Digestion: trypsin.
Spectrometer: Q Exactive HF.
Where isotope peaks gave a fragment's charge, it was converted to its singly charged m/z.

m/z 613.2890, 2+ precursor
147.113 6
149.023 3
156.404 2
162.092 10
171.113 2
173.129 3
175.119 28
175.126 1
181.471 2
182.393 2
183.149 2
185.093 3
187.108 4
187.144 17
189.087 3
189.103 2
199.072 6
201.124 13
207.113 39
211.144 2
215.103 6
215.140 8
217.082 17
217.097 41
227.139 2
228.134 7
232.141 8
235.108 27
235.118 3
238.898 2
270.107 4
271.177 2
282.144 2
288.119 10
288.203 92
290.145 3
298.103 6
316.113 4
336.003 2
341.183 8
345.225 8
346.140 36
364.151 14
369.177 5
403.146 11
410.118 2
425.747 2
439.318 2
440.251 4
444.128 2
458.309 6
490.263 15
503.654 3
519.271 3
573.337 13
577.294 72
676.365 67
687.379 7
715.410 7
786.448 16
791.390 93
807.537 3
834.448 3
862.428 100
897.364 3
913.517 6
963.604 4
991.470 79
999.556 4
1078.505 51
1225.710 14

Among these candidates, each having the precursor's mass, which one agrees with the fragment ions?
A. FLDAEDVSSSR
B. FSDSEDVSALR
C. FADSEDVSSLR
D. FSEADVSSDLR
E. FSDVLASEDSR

D, which is FSEADVSSDLR.

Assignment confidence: confident
Peak labels: 175.119: y1 | 187.108: internal-VS | 189.087: internal-SE-CO | 199.072: internal-SE-H2O | 207.113: a2 | 215.103: internal-DV | 217.082: internal-SE | 217.097: b2-H2O | 235.108: b2 | 270.107: internal-SEA-H2O | 271.177: y2-NH3 | 288.119: internal-SEA | 288.203: y2 | 298.103: internal-EAD-H2O | 316.113: internal-EAD | 346.140: b3-H2O | 364.151: b3 | 403.146: internal-SEAD | 490.263: y4 | 577.294: y5 | 676.365: y6 | 791.390: y7 | 862.428: y8 | 991.470: y9 | 1078.505: y10